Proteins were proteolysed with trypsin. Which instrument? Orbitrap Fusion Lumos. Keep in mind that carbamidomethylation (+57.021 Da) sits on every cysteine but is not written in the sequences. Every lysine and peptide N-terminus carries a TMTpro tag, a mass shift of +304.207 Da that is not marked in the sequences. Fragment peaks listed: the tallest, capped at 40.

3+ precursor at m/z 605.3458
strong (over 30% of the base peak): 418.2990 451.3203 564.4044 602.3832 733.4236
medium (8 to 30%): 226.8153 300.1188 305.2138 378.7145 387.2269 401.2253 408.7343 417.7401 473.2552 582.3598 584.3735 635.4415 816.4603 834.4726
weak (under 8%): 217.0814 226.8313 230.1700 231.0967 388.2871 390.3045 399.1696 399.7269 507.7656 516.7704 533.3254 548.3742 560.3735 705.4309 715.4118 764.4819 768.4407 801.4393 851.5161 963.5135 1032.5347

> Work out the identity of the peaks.
  451.32 y1 +K
  564.40 y2 +I
  635.44 y3 +A
  764.48 y4 +E
  851.52 y5 +S
  418.30 b1 +L
  602.38 b3 +PS
  733.42 b4 +M
  834.47 b5 +T
  963.51 b6 +E
  584.37 b3-18
  715.41 b4-18
  816.46 b5-18
  1032.53 b7-18
  390.30 a1
  705.43 a4
  217.08 ES internal
  231.10 TE internal
  305.21 tag ion

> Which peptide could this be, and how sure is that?
LPSMTESEAIK
Assignment confidence: firm, 99%
Not ruled out: none close

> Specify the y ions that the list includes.
y1, y2, y3, y4 and y5.

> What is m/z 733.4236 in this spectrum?
The peak at m/z 733.4236 is assigned to b4, which represents the first 4 residues (LPSM), charge 1+.

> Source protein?
Putative arsenate reductase (Bd0355, Q6MQV1), residues 76 to 86.